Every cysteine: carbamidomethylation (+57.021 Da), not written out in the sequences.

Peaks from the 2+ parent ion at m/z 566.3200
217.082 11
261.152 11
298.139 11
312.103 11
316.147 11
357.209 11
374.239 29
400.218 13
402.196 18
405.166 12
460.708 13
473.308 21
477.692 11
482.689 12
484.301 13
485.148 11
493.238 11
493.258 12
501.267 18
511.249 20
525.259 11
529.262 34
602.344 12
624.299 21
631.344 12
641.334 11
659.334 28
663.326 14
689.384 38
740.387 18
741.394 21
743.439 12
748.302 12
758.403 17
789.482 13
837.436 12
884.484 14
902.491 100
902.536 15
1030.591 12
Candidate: TKGGVSEVLNK (very strong, 99%)
Monoisotopic mass: 1130.6295 Da | Precursor mass error: -3.6 ppm | Explained intensity: 50% | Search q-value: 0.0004 | Observed mass: 1130.625 Da
Fragment matches: SE internal (217.082), y2 (261.152), VSE-H2O internal (298.139), VSE internal (316.147), y3-NH3 (357.209), y3 (374.239), y4 (473.308), y5 (602.344), a7 (631.344), b7 (659.334), y6 (689.384), b8-H2O (740.387), b8 (758.403), y9-H2O (884.484), y9 (902.491), y10 (1030.591)

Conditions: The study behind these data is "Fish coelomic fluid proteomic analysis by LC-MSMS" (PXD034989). The sample was digested using trypsin. Spectra from timsTOF Pro.